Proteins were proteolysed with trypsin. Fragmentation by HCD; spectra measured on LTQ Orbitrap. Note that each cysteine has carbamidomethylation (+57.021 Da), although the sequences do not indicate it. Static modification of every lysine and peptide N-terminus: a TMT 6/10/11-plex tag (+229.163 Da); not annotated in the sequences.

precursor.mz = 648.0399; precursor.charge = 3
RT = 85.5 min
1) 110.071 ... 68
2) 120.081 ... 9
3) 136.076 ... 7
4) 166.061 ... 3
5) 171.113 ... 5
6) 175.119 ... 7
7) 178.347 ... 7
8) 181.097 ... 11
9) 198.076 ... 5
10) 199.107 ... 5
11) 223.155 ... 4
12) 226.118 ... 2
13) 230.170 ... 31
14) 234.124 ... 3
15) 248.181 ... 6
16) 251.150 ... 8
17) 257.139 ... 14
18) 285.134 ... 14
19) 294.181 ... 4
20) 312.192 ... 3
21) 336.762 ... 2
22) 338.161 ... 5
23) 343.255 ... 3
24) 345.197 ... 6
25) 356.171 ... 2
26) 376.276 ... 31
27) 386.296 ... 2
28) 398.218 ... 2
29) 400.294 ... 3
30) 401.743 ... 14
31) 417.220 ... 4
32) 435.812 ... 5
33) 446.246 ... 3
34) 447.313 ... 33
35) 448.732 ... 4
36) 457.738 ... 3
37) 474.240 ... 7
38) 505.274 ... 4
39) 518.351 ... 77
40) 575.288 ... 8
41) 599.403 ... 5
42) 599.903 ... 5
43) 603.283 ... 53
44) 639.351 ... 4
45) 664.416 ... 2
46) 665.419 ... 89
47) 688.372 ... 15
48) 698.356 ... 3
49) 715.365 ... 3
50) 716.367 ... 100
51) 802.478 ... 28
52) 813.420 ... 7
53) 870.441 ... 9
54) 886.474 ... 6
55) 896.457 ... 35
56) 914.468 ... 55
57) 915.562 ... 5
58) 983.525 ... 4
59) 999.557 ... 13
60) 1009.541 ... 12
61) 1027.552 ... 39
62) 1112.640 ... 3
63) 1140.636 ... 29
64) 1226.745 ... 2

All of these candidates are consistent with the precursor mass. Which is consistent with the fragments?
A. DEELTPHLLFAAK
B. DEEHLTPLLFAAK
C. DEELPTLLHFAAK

Final answer: C, DEELPTLLHFAAK.

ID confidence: 0.99
Marked peaks: 110.071 [imm(H)], 120.081 [imm(F)], 171.113 [int. PT-CO], 181.097 [int. PT-H2O], 199.107 [int. PT], 223.155 [int. LH-CO], 230.170 [whole tag], 251.150 [int. LH], 257.139 [int. HF-CO], 285.134 [int. HF], 294.181 [int. LPT-H2O], 312.192 [int. LPT], 345.197 [b1+], 356.171 [int. HFA], 376.276 [y1+], 398.218 [int. LHF], 401.743 [y5++], 446.246 [a2+], 447.313 [y2+], 474.240 [b2+], 518.351 [y3+], 575.288 [a3+], 603.283 [b3+], 639.351 [b9++], 665.419 [y4+], 688.372 [a4+], 698.356 [b4-H2O+], 716.367 [b4+], 802.478 [y5+], 813.420 [b5+], 886.474 [a6+], 896.457 [b6-H2O+], 914.468 [b6+], 915.562 [y6+], 999.557 [a7+], 1009.541 [b7-H2O+], 1027.552 [b7+], 1112.640 [a8+], 1140.636 [b8+], 1226.745 [y9+]